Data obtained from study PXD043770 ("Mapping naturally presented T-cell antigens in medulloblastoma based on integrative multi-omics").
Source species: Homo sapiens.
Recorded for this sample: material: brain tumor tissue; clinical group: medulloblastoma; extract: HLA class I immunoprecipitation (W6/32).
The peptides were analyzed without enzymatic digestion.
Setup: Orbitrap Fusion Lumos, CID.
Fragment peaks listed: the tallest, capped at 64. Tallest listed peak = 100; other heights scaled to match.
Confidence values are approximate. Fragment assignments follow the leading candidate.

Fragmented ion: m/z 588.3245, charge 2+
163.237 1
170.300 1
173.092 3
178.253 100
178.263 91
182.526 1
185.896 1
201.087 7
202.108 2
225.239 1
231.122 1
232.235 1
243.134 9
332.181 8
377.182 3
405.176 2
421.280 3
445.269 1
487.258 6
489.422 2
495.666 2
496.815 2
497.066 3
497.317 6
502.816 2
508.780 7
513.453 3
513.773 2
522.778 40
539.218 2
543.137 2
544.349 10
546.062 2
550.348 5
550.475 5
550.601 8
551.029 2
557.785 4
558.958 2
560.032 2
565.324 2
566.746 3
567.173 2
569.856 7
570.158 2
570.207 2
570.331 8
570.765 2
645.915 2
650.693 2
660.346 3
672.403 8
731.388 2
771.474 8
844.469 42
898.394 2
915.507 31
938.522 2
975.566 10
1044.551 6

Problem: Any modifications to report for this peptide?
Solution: Negative.

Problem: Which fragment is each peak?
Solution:
844.469,b8
522.778,b10²⁺
915.507,b9
975.566,y9
243.134,y2-H2O
771.474,y7
332.181,y3
672.403,y6
201.087,b2
1044.551,b10
173.092,a2
377.182,a4
660.346,b6
513.773,b10-H2O²⁺
731.388,b7
405.176,b4
445.269,y4

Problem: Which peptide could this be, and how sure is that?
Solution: AEGFVRALAEL (0.99)

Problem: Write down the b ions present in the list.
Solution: b2, b4, b6, b7, b8, b9 and b10.

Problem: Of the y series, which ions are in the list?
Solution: y3, y4, y6, y7 and y9.

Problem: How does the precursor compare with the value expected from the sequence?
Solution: theoretical_mz=588.3246; error=-0.1 ppm.

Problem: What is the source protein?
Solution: Transcription factor Jun (JUN, P05412), residues 111 to 121.